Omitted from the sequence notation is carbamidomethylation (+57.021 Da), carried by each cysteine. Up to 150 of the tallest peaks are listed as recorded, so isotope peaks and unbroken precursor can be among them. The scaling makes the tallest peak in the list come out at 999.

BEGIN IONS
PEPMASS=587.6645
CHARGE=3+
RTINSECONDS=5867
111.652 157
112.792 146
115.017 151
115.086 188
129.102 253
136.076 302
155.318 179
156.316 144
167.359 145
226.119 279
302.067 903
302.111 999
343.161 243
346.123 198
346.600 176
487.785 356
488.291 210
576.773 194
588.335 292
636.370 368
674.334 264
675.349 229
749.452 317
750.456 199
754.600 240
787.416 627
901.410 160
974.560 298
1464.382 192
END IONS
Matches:
#1 KTSLDELPQLYNVLK 0.90
Modifications: none
Error: -0.2 ppm
Intensity explained: 38%
Cleavages seen: 4 of 14
Protein match: Multidrug MFS transporter (BSQ49_04340, A0A3S6QPA0)
Location: 127-141
Observed mass: 1759.972 Da
Labelled peaks: 129.102 (y1-H2O) | 136.076 (imm(Y)) | 487.785 (y8 2+) | 488.291 (y8 2+ isotope) | 636.370 (y5) | 674.334 (b6) | 749.452 (y6) | 750.456 (y6 isotope) | 787.416 (b7) | 974.560 (y8)

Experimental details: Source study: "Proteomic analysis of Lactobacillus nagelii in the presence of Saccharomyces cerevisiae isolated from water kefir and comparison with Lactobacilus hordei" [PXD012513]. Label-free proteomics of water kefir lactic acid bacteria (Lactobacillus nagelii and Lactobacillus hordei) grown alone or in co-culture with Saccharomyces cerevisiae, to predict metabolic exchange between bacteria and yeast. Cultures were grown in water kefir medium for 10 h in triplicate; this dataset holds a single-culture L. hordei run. Sample conditions: organism: Liquorilactobacillus hordei; strain: TMW 1.1822; material: whole culture cells; treatment: none (single culture); time: 10 hour; medium: water kefir medium. Digested with trypsin. Acquisition details: instrument Q Exactive HF, fragmentation HCD.